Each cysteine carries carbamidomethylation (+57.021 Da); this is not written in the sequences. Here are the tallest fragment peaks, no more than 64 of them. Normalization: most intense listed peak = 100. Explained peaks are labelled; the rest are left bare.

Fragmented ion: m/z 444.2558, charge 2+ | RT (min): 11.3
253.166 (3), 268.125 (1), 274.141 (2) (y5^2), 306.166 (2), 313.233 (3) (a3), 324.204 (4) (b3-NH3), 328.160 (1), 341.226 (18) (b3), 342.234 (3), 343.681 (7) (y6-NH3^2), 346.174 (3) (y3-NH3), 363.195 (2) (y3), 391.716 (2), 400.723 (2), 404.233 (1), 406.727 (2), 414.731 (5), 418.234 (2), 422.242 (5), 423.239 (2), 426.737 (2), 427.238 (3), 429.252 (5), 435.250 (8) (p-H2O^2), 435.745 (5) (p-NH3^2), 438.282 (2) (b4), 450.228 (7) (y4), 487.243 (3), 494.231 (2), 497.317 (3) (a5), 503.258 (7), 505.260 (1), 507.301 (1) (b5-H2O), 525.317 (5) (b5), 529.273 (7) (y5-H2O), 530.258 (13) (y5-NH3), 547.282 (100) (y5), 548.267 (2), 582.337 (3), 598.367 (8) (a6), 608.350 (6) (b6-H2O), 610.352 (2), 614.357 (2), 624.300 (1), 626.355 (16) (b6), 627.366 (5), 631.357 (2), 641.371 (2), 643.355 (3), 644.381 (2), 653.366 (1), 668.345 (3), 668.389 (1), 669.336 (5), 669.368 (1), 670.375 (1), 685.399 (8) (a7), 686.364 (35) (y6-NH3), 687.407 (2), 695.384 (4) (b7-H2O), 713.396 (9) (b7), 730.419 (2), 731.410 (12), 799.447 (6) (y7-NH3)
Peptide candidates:
1) ALRPSTSR (confident)
Mods: none
Mass error: -1.6 ppm
Explained intensity: 73%
Backbone bonds with an ion: 5 of 7
Taxon: Homo sapiens
Precursor neutral mass: 886.497 Da
Peptide ends: one end was not made by the enzyme

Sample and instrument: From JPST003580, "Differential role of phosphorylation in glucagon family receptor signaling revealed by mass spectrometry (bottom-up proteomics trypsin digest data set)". Sampled organism(s): Homo sapiens. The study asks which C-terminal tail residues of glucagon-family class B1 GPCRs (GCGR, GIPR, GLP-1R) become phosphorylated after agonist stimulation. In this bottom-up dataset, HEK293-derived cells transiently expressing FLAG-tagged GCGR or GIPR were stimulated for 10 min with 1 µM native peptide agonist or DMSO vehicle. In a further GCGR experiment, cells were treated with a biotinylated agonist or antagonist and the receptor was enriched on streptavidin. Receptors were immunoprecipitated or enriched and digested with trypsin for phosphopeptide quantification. Sample details: strain: FreeStyle 293-F; material: cells; treatment: glucagon (1-29); dose: 1 µM; time: 10 min. Enzymatic digestion was performed using trypsin.